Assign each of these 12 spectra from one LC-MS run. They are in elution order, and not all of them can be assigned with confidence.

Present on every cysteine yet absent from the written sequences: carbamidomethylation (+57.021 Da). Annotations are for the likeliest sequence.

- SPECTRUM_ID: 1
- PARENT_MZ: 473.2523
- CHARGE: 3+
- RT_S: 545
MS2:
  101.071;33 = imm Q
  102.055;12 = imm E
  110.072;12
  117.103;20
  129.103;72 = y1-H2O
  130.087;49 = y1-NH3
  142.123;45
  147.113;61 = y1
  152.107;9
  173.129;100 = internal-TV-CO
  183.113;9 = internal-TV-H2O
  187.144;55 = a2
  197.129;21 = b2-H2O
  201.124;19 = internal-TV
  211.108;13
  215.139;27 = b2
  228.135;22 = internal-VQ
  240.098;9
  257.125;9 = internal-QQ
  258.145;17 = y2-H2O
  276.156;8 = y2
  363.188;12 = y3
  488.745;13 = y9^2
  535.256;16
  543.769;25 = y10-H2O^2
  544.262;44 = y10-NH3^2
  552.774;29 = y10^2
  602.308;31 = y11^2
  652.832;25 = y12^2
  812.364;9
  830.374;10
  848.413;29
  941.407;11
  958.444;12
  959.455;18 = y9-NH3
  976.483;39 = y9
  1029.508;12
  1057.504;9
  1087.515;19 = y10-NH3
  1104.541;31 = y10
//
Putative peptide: ITVQQGRTGNSEK
Assignment confidence: confident
Intensity explained: 79%
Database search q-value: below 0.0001
Neutral mass: 1416.735 Da

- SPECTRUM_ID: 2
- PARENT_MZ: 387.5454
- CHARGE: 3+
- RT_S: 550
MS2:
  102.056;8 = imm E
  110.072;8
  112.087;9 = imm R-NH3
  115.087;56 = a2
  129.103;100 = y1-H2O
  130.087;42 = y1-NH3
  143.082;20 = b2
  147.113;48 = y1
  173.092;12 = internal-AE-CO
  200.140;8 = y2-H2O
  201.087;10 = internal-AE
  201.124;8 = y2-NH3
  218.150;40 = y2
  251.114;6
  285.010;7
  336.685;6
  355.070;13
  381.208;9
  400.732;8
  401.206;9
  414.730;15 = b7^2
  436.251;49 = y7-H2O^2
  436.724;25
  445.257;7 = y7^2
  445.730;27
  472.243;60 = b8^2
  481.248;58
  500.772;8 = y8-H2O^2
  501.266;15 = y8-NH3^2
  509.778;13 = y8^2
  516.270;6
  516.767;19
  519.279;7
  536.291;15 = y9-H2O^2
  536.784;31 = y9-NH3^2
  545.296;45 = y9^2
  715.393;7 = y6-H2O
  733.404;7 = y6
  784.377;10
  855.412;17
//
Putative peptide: AAERLMRDAK
Assignment confidence: confident
Intensity explained: 73%
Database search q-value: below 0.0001
Neutral mass: 1159.614 Da

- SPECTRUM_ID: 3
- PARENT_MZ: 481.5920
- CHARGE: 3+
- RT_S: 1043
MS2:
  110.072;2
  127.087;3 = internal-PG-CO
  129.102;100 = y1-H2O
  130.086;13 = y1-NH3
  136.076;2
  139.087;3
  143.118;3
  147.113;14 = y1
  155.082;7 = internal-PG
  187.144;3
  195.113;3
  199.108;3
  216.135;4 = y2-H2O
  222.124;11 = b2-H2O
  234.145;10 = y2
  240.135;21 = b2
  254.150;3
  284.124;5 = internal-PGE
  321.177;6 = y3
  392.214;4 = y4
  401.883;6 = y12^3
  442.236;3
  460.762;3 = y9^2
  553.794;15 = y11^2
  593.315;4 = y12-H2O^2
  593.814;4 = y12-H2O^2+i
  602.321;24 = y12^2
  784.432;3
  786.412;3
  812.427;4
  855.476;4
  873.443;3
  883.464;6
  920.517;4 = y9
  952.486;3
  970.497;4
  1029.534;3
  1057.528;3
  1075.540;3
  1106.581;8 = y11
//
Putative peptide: [-17.0265]-QKPGETSRALASSK
Assignment confidence: confident
Intensity explained: 81%
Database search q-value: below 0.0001
Neutral mass: 1441.754 Da

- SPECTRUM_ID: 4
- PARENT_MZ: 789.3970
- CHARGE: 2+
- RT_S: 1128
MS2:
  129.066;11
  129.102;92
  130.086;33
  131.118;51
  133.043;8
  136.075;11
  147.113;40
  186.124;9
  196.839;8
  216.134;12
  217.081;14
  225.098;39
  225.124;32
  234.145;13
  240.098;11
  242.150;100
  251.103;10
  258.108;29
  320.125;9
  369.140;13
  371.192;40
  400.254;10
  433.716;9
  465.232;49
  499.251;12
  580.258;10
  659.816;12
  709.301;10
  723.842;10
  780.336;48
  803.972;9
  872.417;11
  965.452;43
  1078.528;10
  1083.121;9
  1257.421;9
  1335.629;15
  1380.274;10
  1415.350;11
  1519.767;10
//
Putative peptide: unassigned
Neutral mass: 1576.779 Da

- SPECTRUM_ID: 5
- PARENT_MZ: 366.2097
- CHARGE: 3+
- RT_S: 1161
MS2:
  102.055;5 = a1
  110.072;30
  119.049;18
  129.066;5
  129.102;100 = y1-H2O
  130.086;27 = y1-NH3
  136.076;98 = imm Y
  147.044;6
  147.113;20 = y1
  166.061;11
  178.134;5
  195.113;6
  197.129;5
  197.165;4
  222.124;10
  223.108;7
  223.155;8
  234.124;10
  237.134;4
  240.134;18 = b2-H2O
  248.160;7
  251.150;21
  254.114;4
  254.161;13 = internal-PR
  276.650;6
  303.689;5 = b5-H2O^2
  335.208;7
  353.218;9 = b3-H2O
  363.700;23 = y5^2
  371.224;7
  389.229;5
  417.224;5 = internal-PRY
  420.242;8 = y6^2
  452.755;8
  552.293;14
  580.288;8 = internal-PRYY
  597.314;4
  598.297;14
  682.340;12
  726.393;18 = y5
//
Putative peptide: EKLPRYYK
Assignment confidence: probable
Intensity explained: 60%
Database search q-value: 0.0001
Neutral mass: 1095.607 Da

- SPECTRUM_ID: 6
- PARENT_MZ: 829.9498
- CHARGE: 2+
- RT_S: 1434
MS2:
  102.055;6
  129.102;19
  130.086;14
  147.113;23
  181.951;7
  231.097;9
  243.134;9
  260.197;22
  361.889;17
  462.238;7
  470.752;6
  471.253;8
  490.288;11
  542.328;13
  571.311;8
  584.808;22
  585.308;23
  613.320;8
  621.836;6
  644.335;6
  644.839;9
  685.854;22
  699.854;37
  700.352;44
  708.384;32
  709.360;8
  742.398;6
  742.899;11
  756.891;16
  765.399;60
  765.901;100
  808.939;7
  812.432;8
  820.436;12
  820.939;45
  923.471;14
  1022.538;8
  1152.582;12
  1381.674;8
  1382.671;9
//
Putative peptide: none found
Neutral mass: 1657.885 Da

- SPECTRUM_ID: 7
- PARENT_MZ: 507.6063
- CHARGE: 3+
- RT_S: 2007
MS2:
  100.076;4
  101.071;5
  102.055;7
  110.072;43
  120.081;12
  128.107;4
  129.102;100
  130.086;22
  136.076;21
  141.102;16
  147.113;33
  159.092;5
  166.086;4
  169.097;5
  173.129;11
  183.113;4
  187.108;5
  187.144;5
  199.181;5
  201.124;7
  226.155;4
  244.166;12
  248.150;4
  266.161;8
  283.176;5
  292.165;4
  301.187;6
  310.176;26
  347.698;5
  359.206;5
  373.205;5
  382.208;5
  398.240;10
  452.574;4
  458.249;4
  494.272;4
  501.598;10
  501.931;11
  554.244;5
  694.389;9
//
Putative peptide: none found
Neutral mass: 1519.797 Da

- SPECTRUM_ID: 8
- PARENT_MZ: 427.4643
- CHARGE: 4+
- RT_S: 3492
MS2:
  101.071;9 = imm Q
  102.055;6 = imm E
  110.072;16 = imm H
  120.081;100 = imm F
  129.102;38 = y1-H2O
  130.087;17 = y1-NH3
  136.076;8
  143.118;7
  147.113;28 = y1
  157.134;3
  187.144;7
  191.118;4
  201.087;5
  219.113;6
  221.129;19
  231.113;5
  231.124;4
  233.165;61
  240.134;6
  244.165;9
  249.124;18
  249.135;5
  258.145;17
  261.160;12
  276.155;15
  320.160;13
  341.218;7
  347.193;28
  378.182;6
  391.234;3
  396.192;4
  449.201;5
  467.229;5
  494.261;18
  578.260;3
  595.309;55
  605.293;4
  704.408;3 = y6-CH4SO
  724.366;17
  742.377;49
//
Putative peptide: LNHQM[+15.9949]EGLAFQM[+15.9949]KK
Assignment confidence: possible
Neutral mass: 1705.828 Da
Apparently also in the isolation window: IFTFAEK/2 at m/z 428.23, with b2 261.160, y2 276.155, y3 347.193, y4 494.261, y5 595.309, y6 742.377

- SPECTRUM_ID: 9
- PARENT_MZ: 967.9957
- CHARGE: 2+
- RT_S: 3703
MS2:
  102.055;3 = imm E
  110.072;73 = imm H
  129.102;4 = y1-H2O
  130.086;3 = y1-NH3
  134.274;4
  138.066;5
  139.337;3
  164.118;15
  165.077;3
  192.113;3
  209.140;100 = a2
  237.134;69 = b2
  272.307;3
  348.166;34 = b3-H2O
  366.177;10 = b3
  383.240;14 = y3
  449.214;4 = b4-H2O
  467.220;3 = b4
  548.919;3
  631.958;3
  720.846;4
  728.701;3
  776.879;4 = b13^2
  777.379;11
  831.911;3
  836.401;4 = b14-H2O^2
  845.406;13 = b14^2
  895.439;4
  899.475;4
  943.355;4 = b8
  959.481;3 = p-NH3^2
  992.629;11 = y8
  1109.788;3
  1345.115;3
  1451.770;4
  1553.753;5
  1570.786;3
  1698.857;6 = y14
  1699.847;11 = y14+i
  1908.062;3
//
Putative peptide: HVETNSCDVQRLLHVK
Assignment confidence: probable
Intensity explained: 80%
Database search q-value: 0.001
Neutral mass: 1933.977 Da

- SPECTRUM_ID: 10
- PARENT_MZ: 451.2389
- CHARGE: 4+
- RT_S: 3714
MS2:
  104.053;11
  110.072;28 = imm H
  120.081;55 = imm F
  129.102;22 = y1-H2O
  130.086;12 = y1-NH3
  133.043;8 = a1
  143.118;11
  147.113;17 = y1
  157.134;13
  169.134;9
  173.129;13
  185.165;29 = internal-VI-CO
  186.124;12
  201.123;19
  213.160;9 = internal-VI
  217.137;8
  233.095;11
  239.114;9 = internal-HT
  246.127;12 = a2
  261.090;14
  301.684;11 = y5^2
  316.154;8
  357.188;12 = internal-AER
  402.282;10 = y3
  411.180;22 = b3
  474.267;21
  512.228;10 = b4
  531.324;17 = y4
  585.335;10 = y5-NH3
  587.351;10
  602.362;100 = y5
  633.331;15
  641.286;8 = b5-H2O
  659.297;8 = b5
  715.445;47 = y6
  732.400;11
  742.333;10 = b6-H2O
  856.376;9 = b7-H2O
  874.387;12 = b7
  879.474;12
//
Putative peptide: CLHTFTNNVIAERVK
Assignment confidence: confident
Intensity explained: 71%
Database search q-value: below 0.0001
Neutral mass: 1800.926 Da

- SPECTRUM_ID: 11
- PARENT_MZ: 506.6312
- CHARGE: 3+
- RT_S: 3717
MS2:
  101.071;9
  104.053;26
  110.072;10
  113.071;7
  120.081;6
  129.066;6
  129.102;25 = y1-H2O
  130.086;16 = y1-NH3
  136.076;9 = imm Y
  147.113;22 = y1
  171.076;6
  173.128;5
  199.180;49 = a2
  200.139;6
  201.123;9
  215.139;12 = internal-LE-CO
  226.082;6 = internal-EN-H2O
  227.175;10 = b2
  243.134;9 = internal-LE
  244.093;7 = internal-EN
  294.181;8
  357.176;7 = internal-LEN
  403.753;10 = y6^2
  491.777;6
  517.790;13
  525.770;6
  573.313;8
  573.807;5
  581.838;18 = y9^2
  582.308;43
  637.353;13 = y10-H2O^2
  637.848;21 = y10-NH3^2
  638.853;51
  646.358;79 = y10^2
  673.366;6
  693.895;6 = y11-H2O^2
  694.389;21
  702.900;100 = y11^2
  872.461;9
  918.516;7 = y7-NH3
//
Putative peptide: ILENIERARYLK
Assignment confidence: probable
Intensity explained: 62%
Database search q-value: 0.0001
Neutral mass: 1516.872 Da

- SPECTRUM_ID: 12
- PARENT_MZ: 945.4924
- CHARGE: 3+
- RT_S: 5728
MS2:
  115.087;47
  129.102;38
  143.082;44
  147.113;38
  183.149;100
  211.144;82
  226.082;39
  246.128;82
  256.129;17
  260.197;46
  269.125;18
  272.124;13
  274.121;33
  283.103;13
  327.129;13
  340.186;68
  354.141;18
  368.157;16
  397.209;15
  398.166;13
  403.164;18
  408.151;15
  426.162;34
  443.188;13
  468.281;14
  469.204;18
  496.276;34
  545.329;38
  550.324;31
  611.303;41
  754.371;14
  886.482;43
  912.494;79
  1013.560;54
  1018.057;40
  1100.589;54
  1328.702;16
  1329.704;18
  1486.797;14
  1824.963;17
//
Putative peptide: no reliable match
Neutral mass: 2833.455 Da

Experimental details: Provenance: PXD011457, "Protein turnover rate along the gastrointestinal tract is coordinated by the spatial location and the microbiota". Origin (species): Mus musculus. Enzyme used for proteolysis: trypsin. Fragmented using HCD.